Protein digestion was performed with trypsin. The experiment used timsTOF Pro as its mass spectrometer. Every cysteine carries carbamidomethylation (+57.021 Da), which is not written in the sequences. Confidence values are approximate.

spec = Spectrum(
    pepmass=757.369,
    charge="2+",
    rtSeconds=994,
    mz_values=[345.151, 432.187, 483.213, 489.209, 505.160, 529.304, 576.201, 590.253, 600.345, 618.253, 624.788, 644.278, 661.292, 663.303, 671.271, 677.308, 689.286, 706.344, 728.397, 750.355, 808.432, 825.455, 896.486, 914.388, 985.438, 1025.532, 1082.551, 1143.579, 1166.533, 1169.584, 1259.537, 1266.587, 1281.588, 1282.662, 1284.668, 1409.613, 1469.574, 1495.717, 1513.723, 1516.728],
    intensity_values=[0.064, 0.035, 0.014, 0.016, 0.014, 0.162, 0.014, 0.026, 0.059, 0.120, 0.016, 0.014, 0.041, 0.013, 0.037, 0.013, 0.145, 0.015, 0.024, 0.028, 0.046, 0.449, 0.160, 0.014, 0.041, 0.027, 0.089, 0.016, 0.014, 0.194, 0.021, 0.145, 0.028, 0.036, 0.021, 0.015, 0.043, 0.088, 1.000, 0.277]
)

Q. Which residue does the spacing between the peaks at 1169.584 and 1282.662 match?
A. The residue matching the gap of 113.078 is leucine or isoleucine (L/I), residue mass 113.084.

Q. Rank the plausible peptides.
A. CAISGEAPQAPVASR
Chance of being right: 0.99
Next best: nothing close

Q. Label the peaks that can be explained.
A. b3 (345.151), b4 (432.187), b5 (489.209), y5 (529.304), a6 (590.253), y6 (600.345), b6 (618.253), a7 (661.292), b7-H2O (671.271), b7 (689.286), y7 (728.397), y8-NH3 (808.432), y8 (825.455), y9 (896.486), b9 (914.388), b10 (985.438), y10 (1025.532), y11 (1082.551), y12 (1169.584), y13 (1282.662), prec (1513.723)

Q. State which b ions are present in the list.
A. b3, b4, b5, b6, b7, b9 and b10.

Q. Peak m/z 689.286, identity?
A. m/z 689.286 is assigned as b7, that is, the first 7 residues (CAISGEA), charge 1+.

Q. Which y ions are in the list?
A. y5, y6, y7, y8, y9, y10, y11, y12 and y13.